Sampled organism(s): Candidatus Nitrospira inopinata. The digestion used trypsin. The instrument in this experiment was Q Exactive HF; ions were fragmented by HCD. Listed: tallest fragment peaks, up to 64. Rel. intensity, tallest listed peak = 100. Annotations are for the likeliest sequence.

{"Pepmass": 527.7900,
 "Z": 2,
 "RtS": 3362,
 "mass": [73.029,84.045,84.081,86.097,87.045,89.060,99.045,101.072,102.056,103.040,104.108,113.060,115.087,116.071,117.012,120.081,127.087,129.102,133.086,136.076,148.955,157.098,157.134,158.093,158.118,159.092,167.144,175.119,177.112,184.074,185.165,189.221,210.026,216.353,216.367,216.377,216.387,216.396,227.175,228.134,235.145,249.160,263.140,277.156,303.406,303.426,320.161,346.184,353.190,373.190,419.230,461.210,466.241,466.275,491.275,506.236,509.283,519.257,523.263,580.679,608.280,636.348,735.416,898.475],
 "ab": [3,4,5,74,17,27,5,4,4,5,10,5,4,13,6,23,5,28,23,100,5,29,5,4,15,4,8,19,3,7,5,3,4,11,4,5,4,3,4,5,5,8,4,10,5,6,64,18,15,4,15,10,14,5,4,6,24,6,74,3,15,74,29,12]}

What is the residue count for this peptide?
A total of 9 residues.

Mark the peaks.
y1 +R at 175.12; y4 +GYA at 466.24; y5 +G at 523.26; y6 +I at 636.35; y7 +V at 735.42; y8 +Y at 898.48; b1 +(carb)-L at 157.10; b2 +Y at 320.16; b3 +V at 419.23; y1-NH3 at 158.09; y5-NH3 at 506.24; a1 at 129.10; int(IGG) at 228.13; int(YV-CO) at 235.15; int(YV) at 263.14; imm. L/I at 86.10; imm. Y at 136.08

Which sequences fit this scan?
(carb)-LYVIGGYAR [90%]

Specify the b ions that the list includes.
b1, b2 and b3.

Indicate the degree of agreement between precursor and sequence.
Calculation gives m/z 527.7876, hence an error of +4.5 ppm.